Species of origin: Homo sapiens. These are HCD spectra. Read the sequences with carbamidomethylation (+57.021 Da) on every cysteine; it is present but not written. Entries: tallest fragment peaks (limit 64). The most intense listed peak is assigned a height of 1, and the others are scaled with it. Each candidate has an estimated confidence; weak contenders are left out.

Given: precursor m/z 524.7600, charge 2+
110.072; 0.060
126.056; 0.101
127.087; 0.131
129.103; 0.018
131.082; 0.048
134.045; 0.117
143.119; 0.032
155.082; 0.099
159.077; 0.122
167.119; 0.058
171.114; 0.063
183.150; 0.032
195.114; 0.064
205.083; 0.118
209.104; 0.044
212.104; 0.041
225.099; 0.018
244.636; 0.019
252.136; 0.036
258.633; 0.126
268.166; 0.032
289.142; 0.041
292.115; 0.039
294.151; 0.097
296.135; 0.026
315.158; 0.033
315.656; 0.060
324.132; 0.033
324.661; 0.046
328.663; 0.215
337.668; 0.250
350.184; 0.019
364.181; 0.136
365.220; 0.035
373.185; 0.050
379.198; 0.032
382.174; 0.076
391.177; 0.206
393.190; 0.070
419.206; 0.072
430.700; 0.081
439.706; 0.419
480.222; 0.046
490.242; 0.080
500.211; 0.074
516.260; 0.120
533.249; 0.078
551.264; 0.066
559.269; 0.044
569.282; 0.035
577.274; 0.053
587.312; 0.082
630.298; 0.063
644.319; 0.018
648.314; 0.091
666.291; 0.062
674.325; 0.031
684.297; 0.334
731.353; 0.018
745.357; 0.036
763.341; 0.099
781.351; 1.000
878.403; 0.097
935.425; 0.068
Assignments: y8 = 781.35, y9^2 = 439.71, y7 = 684.30, y8^2 = 391.18, internal-GP-28 = 127.09, internal-AS = 159.08, internal-PPPSH = 516.26, y2 = 205.08, y1 = 134.05, y8-18 = 763.34, internal-GP = 155.08, y9 = 878.40, y9-18^2 = 430.70, internal-PPSHA = 490.24, y8-18^2 = 382.17, y5 = 500.21, internal-PPSH = 419.21, internal-PSHA = 393.19, y10 = 935.43, internal-PP = 195.11, b2 = 171.11, y7-18 = 666.29, immonium H = 110.07, internal-PP-28 = 167.12, internal-PPSHAS = 577.27, internal-AS-28 = 131.08, internal-PSHAS = 480.22, internal-HA = 209.10, y3 = 292.12, internal-GPP = 252.14, b4 = 365.22, a2 = 143.12, internal-PPPS = 379.20, b3 = 268.17, internal-SHA = 296.14, internal-SH = 225.10
Sequence: LGPPPSHASAD (0.99)
Mass error: +6.6 ppm
Observed mass: 1047.505 Da